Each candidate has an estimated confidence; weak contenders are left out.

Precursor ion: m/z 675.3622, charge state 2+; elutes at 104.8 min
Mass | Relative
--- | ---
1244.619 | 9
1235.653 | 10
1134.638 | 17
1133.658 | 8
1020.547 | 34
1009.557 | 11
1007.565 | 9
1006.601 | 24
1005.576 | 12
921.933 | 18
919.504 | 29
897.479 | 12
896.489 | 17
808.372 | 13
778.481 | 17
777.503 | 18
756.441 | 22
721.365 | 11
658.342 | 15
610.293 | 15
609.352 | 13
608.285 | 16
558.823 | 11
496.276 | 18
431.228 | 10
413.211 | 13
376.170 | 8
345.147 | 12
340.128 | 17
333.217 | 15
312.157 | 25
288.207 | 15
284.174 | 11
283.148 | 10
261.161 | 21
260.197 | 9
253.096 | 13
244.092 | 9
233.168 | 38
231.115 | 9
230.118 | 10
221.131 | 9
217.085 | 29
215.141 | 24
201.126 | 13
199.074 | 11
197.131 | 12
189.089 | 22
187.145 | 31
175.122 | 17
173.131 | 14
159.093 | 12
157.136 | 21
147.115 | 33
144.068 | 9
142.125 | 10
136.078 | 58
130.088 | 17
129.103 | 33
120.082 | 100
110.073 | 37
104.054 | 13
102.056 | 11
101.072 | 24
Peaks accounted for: 120.082 is imm. F | 129.103 is y1-H2O | 130.088 is y1-NH3 | 136.078 is imm. Y | 147.115 is y1 | 189.089 is a2 | 199.074 is b2-H2O | 217.085 is b2 | 312.157 is b3-H2O | 333.217 is y3 | 413.211 is b4-H2O | 496.276 is y4 | 756.441 is y6 | 919.504 is y7 | 1020.547 is y8 | 1133.658 is y9
Call: DTLTYFIYSVK (0.99)
Mods: none
Theoretical neutral mass: 1348.6915 Da
Backbone bonds with an ion: 7 of 10
From protein: Histone deacetylase complex subunit SAP30 (SAP30, O75446)

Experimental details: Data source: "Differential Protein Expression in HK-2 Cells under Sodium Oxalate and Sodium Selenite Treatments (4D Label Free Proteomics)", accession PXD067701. Species: Homo sapiens. Human proximal tubular HK-2 cells were exposed to sodium oxalate (with sodium selenite also studied) to investigate oxalate-induced injury and ferroptosis by label-free proteomics. These runs hold untreated HK-2 cells and sodium oxalate-treated cells, three replicates each. Experimental condition: strain: HK-2; material: cells. Proteins were cut into peptides with trypsin. How were the spectra acquired? On Q Exactive, using HCD.